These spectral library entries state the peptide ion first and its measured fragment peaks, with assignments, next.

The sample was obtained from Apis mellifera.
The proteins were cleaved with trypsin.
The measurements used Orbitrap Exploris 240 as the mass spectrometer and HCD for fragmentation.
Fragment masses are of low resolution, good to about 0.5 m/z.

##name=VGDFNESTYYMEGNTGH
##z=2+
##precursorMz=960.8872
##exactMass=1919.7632
m/z	rel. int.	ion
156.18	100	y1
157.16	19	b2
169.15	26
199.20	10
204.18	10
209.16	12
213.16	59	y2
214.19	15
216.19	13
217.18	14
219.21	11
226.17	10
227.15	12
228.18	11
235.21	35
244.17	33	a3
245.15	15
261.19	13
262.16	36
263.16	27
265.17	10
272.17	100	b3
273.18	15
292.22	10
296.24	14	y3-H2O
300.17	10
301.11	10
313.25	15
314.20	60	y3
315.21	12
320.16	13
327.26	16
329.19	10
341.20	23
343.25	10
352.27	10
356.22	15
369.24	12
371.26	12
373.25	12
374.21	17
377.24	10
383.22	11
391.26	52	a4
392.29	11
396.24	13
397.26	13
399.22	11
410.22	10	y4-H2O
411.24	12	y4-NH3
413.20	12
416.23	10
417.28	14
424.21	15
428.26	28	y4
429.18	9	y4 isotope
434.18	10
443.17	10
444.21	9
445.22	12
459.30	10
467.22	12	y5-H2O
468.27	18	y5-NH3
469.34	14
470.24	18
473.30	10
481.29	10
485.28	93	y5
486.24	22	y5 isotope
487.29	11
488.31	31
497.26	19
498.32	10
506.23	12
515.26	15	b5-H2O
516.29	25	b5-NH3
533.31	14	b5
563.32	19
567.27	10
576.37	13
577.30	11
579.31	12
596.31	27	y6-H2O
597.33	17
599.31	10
614.33	47	y6
615.34	15	y6 isotope
617.29	14
645.29	14	b6-NH3
662.36	13	b6
696.32	11
745.33	53	y7
746.27	15	y7 isotope
908.45	48	y8
909.39	18	y8 isotope
1071.51	28	y9
1072.48	13	y9 isotope
1172.54	14	y10
1259.55	26	y11
1260.55	14	y11 isotope
$$$$
Match probability: 0.99

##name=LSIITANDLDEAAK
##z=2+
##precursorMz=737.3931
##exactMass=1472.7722
m/z	rel. int.	ion
129.23	39	y1-H2O
130.15	29
136.20	43
143.26	14
145.22	13
147.23	31	y1
155.17	15
156.17	22
157.21	16
159.14	43
169.20	21
171.17	22
173.14	41	a2
175.21	21
183.24	28	b2-H2O
184.17	13
185.21	23
186.19	19
187.15	23
197.22	17
199.26	44
200.27	27
201.23	61	b2
202.17	24
203.13	13
211.23	12
213.12	16
215.17	25
216.20	20
218.27	12	y2
226.18	19
227.18	17
228.22	21
229.22	19
233.21	25
234.17	15
235.14	14
240.18	14
242.18	22
243.15	14
244.20	22
245.21	21
249.29	18
251.24	12
258.20	16
261.19	24
263.19	17
267.21	13
269.24	14
272.23	16
277.21	18
280.18	13
284.22	20
289.25	20	y3
296.21	65	b3-H2O
297.24	26
301.16	17
310.23	12
313.19	19
314.31	22	b3
315.32	14
316.18	14
319.19	22
324.29	13
328.21	12
329.18	12
331.21	13
341.20	17
342.17	13
345.23	16
355.19	13
356.20	14
357.22	12
360.19	12
398.21	12
399.29	17	a4
400.25	22
401.26	13
402.27	14
410.24	13
418.28	26	y4
427.40	16	b4
428.18	17
459.22	27
469.27	17
500.30	13
512.31	14
533.29	13	y5
556.37	100
557.34	32
558.29	14
585.41	12
630.31	12
875.47	12	y8
876.52	13
946.54	16	y9
947.56	19
1047.56	17	y10
1048.63	41
1161.66	19
$$$$
Match probability: 0.99

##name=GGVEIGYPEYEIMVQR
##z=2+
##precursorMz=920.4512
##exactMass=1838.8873
m/z	rel. int.	ion
157.18	5	y1-H2O
169.23	7
171.19	5
175.16	20	y1
183.25	9
185.18	6
186.25	7	a3
197.15	5
199.24	8
201.17	9
214.19	34	b3
215.19	19
225.18	7
226.23	5
227.10	13
228.15	7
229.15	15
230.16	7
233.25	7
242.20	5
243.21	13
244.20	9
269.19	5
271.20	5
282.17	8
283.24	6
286.21	10	y2-NH3
297.17	6
298.24	5
299.27	7
300.16	7
301.13	5
303.26	10	y2
311.29	7
312.21	6
315.24	13	a4
316.22	5
325.26	5	b4-H2O
332.14	8
333.26	5
335.05	5
339.26	5
342.24	7
343.24	29	b4
344.18	12
349.20	5
354.24	5
355.27	8
372.23	5
385.25	5	y3-NH3
390.22	11
391.23	5
400.25	11
402.23	9	y3
403.23	7
404.23	7
406.29	9
407.30	5
411.28	7
428.26	10	a5
434.33	5
445.17	6
461.25	10
462.23	7
485.25	6	a6
502.23	5
517.32	6
519.31	15
520.17	10
533.33	11	y4
534.43	5
535.34	9
536.23	7
604.21	5
632.31	8
633.36	5
646.36	15	y5
647.38	7	y5 isotope
648.41	7	a7
763.33	6
764.29	7
775.48	7	y6
776.47	5
938.57	13	y7
939.56	13
940.57	7
1067.62	5	y8
1164.71	65	y9
1165.71	100
1166.71	53
1167.71	14
1327.78	9	y10
1328.78	15
1329.76	9
1384.80	23	y11
1385.75	52
1386.78	31
1387.84	8
1498.88	11
1499.88	7
$$$$
Match probability: 0.99

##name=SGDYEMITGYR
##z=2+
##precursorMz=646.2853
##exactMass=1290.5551
m/z	rel. int.	ion
117.16	7	a2
120.19	11
129.20	19
130.22	18
136.21	100	immonium Y
137.22	10
145.16	25	b2
147.23	21
155.16	13
157.20	7	y1-H2O
158.22	6
159.18	13
169.19	10
173.23	36
175.17	26	y1
183.21	8
185.18	18
187.21	10
188.11	9
197.18	15
199.20	18
201.20	15
202.19	6
211.18	8
213.19	6
215.21	12
216.21	8
217.22	10
225.20	12
226.19	12
227.26	14
230.23	7
231.17	8
233.18	17
234.21	6
235.25	8
242.20	6	b3-H2O
243.20	7	b3-NH3
244.21	7
245.12	6
246.17	6
249.22	23
251.17	25
254.23	19
255.16	12
256.18	6
258.25	8
260.09	48	b3
261.13	15
263.16	8
265.21	10
272.20	7
277.24	7
278.24	10
279.18	10
285.27	7
289.22	6
293.14	20
294.23	6
298.21	12
316.21	7
318.20	15
321.23	7	y2-NH3
322.23	7
328.27	16
329.27	8
339.29	8
344.17	8
378.23	10	y3-NH3
385.28	12
386.33	9
389.22	6
391.21	6
395.29	29	y3
396.23	8	y3 isotope
408.23	6
461.26	7
462.31	7
479.27	12	y4-NH3
486.36	7
487.29	7
496.35	36	y4
497.31	12	y4 isotope
514.36	8
515.31	8
532.34	7
534.21	7	b5-H2O
552.23	8	b5
609.39	45	y5
610.41	11	y5 isotope
740.49	53	y6
741.44	28	y6 isotope
775.42	6
851.49	10	y7-H2O
869.54	42	y7
870.52	21	y7 isotope
1032.58	16	y8
1033.55	9	y8 isotope
1090.65	11
1091.67	6
$$$$
Match probability: 0.99